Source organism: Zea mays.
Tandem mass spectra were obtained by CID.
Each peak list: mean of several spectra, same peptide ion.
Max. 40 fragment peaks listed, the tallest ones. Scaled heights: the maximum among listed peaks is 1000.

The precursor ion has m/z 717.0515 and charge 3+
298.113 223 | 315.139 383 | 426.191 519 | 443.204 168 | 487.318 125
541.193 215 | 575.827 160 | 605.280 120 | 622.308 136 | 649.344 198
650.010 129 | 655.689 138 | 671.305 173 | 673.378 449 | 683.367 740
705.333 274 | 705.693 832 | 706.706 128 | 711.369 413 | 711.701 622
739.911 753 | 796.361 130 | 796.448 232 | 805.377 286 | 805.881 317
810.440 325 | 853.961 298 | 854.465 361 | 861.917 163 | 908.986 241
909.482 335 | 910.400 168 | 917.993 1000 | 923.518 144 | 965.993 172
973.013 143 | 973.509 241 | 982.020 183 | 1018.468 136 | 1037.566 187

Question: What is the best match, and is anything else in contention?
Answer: WQQDILSQLNLHGEGAVLK
Est. probability: 99%

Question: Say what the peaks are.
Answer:
m/z 298.113: b2-NH3
m/z 315.139: b2
m/z 443.204: b3
m/z 487.318: y5
m/z 541.193: b4-NH3
m/z 575.827: y11²⁺
m/z 671.305: b5
m/z 673.378: y7
m/z 683.367: y13²⁺
m/z 711.369: prec-NH3³⁺
m/z 711.701: prec-NH3³⁺+i
m/z 739.911: y14²⁺
m/z 796.448: y15²⁺
m/z 810.440: y8
m/z 853.961: y16²⁺
m/z 854.465: y16²⁺+i
m/z 908.986: y17-H2O²⁺
m/z 909.482: y17-NH3²⁺
m/z 917.993: y17²⁺
m/z 923.518: y9
m/z 973.013: y18-H2O²⁺
m/z 973.509: y18-NH3²⁺
m/z 982.020: y18²⁺
m/z 1037.566: y10